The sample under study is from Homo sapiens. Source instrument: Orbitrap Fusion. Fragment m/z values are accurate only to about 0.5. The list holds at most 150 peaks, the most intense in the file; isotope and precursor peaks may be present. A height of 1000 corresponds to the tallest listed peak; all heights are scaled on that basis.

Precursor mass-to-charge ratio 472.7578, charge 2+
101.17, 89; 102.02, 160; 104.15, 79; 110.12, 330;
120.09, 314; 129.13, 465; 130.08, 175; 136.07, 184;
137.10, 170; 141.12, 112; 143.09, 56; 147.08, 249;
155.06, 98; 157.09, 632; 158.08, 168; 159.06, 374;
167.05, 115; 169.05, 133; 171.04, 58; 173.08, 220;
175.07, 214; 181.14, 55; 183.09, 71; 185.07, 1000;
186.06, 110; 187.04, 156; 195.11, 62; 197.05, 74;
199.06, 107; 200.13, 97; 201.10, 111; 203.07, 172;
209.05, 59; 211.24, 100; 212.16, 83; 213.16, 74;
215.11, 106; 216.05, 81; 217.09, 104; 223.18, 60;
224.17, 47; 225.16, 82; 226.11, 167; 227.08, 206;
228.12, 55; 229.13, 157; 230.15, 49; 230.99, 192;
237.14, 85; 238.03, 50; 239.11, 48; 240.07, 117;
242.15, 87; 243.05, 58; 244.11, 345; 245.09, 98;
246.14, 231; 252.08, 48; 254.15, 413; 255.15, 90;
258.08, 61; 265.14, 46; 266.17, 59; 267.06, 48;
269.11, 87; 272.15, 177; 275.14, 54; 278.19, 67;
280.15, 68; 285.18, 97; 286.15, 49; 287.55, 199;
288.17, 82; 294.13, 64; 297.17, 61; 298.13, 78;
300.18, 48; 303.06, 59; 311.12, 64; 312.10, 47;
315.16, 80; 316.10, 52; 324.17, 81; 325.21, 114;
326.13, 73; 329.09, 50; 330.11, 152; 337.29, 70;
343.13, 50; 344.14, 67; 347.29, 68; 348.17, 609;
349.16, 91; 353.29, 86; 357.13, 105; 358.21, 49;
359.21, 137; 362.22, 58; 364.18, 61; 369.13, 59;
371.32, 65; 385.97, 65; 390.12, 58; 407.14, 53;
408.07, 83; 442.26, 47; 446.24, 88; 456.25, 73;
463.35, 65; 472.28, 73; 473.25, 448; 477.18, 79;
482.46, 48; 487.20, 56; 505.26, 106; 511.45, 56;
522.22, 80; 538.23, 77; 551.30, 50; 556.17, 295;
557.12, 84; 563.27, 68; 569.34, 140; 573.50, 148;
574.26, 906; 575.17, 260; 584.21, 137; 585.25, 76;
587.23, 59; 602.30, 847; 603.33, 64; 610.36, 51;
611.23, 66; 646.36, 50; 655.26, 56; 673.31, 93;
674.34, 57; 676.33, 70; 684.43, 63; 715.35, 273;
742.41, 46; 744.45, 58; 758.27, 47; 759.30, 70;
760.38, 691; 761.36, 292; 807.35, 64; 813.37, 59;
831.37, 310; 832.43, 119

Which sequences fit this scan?
LASVPEYR[+10.0083]
Estimated probability: 99%
Could also be: none

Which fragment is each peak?
- 348.17: y2 +YR[+10.0083]
- 477.18: y3 +E
- 574.26: y4 +P
- 673.31: y5 +V
- 760.38: y6 +S
- 831.37: y7 +A
- 272.15: b3 +LAS
- 813.37: y7-H2O
- 254.15: b3-H2O
- 157.09: a2
- 244.11: a3
- 167.05: b2-H2O or y1-H2O
- 185.07: y1 or b2
- 136.07: immonium Y
- 575.17: y4 M+1
- 761.36: y6 M+1
- 832.43: y7 M+1

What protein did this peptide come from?
Forkhead box protein K1 (FOXK1, P85037), residues 457 to 464.

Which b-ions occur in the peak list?
b3.

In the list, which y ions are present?
y2, y3, y4, y5, y6 and y7.

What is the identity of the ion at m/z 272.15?
The ion observed at m/z 272.15 is b3. It represents the first 3 residues (LAS), charge 1+.